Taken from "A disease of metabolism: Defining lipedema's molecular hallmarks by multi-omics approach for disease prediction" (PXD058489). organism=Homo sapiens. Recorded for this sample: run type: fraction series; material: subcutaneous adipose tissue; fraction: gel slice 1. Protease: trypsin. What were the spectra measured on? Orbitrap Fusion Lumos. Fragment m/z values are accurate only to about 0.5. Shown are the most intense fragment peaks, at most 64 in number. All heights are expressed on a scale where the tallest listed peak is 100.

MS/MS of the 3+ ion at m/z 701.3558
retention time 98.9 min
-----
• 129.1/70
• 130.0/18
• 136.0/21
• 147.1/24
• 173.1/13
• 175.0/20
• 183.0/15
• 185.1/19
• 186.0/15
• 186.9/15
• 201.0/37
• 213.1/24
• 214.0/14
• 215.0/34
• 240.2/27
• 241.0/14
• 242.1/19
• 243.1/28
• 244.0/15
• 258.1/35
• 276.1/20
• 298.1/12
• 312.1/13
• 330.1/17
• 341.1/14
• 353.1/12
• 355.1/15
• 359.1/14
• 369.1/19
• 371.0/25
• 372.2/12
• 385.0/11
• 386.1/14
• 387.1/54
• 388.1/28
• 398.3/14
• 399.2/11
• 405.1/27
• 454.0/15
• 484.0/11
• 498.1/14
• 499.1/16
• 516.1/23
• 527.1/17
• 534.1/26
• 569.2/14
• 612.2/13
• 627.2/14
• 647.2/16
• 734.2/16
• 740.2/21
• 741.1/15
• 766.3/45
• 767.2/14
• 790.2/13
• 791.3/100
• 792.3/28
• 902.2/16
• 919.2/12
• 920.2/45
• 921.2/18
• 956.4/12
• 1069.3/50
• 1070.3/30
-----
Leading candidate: IKLEQQVDDLEGSLEQ(deam)EK, 0.99
Mods: deamidation on Q16; Calculated monoisotopic mass: 2101.0427 Da; Explained intensity: 35%; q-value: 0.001; Measured neutral mass: 2101.046 Da; Order not shown by the fragments: I1-K2, E4-Q5, V7-D9
Ions assigned: y1 at 147.1 | y2 at 276.1 | y3 at 405.1 | y4 at 534.1 | y5 at 647.2 | y6 at 734.2 | y7 at 791.3 | y8 at 920.2 | b2 at 242.1 | b3 at 355.1 | b5 at 612.2 | b6 at 740.2 | b9 at 1069.3 | y2-18 at 258.1 | y7+i at 792.3 | y8+i at 921.2 | b9+i at 1070.3